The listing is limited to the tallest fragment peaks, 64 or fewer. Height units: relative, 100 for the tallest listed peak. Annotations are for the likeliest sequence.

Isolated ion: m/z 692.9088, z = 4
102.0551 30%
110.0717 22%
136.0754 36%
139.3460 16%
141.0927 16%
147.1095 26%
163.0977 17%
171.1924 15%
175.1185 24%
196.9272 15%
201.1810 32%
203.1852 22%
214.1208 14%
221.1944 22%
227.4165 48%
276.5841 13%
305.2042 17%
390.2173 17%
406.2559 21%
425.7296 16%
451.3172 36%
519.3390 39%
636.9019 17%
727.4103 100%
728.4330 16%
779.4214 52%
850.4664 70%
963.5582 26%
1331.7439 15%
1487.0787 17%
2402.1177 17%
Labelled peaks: 102.06 -> imm E | 136.08 -> imm Y | 175.12 -> y1 | 406.26 -> b1 | 519.34 -> b2 | 636.90 -> y8^2 | 727.41 -> y6 | 779.42 -> b4 | 850.47 -> b5 | 963.56 -> b6
Peptide call: [+304.2054]-TLMEALVASYLIK[+304.2054]PEVQVR
Match confidence: fairly high
Chemical formula: C112[13C]14H214N30[15N]2O34S; Mass error: -2.5 ppm; Bond coverage: 8 of 18; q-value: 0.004; Observed mass: 2767.606 Da

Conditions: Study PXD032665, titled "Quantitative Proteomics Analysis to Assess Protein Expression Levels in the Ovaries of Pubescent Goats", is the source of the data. Taxon: Capra hircus. Sample details: strain: Anhui white goat; material: ovary; itraq mix: prepubertal and pubertal ovaries. Digestion was done with trypsin. Tandem mass spectra were obtained on Q Exactive HF.